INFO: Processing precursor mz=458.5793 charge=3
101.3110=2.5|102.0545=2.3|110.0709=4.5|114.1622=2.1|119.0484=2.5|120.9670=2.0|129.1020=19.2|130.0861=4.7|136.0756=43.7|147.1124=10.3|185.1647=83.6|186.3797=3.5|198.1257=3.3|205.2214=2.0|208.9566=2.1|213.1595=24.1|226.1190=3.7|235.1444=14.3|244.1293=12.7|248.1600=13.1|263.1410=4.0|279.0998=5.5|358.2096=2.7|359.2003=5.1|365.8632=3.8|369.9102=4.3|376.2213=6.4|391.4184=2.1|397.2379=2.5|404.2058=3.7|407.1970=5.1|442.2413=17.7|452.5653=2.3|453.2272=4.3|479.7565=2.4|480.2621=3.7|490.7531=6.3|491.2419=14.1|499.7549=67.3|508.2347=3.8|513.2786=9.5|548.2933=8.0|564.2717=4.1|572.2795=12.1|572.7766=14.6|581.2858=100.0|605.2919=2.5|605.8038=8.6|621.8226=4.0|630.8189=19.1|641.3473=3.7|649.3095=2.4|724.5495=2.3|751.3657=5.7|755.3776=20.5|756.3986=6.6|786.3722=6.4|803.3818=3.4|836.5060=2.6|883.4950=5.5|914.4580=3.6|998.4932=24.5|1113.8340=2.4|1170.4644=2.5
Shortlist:
1. LVYN[Deamidated]KNQHQTK	99%
Mods: deamidation on N4; Chemical formula: C60H96N18O19; Monoisotopic mass: 1372.7099 Da; Mass error: +4.5 ppm; Residues the ladder does not order: N6-Q7
Peak annotations: 147.11 [y1] | 248.16 [y2] | 513.28 [y4] | 755.38 [y6] | 442.24 [y7++] | 581.29 [y9++] | 630.82 [y10++] | 213.16 [b2] | 376.22 [b3] | 998.49 [b8] | 499.75 [b8++] | 129.10 [y1-H2O] | 130.09 [y1-NH3] | 572.28 [y9-H2O++] | 572.78 [y9-NH3++] | 358.21 [b3-H2O] | 490.75 [b8-H2O++] | 185.16 [a2] | 235.14 [int. VY-CO] | 244.13 [int. N[Deamidated]K] | 263.14 [int. VY] | 110.07 [imm(H)] | 136.08 [imm(Y)]

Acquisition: The biological material was derived from Homo sapiens. Fragmentation by HCD.